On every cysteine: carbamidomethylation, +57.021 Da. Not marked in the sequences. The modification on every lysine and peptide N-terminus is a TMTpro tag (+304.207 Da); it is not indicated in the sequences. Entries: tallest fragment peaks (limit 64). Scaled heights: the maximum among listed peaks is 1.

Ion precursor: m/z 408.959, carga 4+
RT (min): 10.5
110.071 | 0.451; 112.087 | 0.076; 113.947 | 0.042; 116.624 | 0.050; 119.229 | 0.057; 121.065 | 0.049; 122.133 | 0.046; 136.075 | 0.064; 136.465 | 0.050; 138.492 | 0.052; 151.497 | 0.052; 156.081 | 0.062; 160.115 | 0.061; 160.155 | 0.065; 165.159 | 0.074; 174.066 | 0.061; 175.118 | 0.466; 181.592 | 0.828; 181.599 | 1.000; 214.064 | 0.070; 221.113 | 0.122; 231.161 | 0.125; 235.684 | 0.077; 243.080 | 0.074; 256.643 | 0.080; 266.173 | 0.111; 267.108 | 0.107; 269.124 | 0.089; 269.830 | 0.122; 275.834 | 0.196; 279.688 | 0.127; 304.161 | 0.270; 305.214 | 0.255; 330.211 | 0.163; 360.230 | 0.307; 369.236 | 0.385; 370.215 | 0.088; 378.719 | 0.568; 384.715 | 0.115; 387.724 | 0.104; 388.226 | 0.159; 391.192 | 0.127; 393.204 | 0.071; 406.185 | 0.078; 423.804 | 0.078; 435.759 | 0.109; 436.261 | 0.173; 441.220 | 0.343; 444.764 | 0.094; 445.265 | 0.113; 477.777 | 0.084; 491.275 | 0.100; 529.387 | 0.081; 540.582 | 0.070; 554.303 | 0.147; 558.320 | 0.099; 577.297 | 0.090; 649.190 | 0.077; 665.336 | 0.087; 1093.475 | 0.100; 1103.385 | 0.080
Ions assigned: 175.118 = y1, 304.161 = y2, 441.220 = y3, 221.113 = y3²⁺, 554.303 = y4, 279.688 = b2²⁺, 665.336 = b8²⁺, 378.719 = b4-H3PO4²⁺, 491.275 = b6-H3PO4²⁺, 110.071 = immonium H, 112.087 = immonium R-NH3, 305.214 = cleaved tag
Putative peptide: PRES[+79.9663]PQLHER
Reliability: confident, 99%
Modifications: phosphorylation on S4 | Molecular formula: C60[13C]7H111N20[15N]2O23P | Calculated mass: 1631.8106 Da | Backbone bonds with an ion: 5 of 9 | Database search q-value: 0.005 | Protein: Junctophilin-2 (Jph2, Q9ET78) | Position in protein: 459-468 | Precursor neutral mass: 1631.807 Da | Residues the ladder does not order: P1-R2, E3-Q6

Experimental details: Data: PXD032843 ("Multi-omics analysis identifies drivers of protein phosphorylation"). The analysed material came from Mus musculus. Sample conditions: strain: Collaborative Cross strains (mixed in multiplex); material: heart; treatment: fasted 6 hours; extract: Fe-NTA phosphopeptide enrichment; multiplexed samples: male and female mice of 58 Collaborative Cross strains plus pooled reference. The digesting enzyme was trypsin. Which fragmentation method? HCD.